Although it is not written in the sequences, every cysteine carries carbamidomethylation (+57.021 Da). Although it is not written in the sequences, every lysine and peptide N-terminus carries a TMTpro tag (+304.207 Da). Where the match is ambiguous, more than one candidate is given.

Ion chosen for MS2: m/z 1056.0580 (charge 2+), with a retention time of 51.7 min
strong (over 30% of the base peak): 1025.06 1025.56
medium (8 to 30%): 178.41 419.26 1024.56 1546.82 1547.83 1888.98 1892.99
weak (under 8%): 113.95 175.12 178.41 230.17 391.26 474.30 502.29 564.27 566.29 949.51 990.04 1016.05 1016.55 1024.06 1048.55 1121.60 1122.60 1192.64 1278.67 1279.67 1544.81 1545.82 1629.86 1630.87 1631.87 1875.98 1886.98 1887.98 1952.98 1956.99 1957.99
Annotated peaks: y_1 = 175.12 | a_1 = 391.26 | b_1 = 419.26 | b_2-CH4SO = 502.29 | y_6 = 564.27 | b_2 = 566.29 | prec-CH4SO(2+) = 1024.06 | y_14 = 1278.67 | y_17 = 1545.82 | b_13 = 1547.83
Candidates, best first:
1. NM(+15.99)PGLSAATLASLGGTSSR, fairly confident, 90%
Matched intensity: 15%
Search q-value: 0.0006
Species: Homo sapiens
Precursor neutral mass: 2110.101 Da
Stretches of unproven order: P3-L5, S6-L13, G14-S18

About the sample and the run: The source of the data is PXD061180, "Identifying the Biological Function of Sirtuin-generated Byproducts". The sample was sourced from Homo sapiens. Sample details: strain: HCT116; material: cell lysate; extract: soluble fraction after 48-58 °C heat gradient; multiplexed treatments: water control, O-acetyl-ADP-ribose, ADP-ribose, nicotinamide, NAD, AMP (1 mM each). The proteins underwent trypsin digestion. MS instrument: Orbitrap Fusion Lumos | fragmentation: HCD.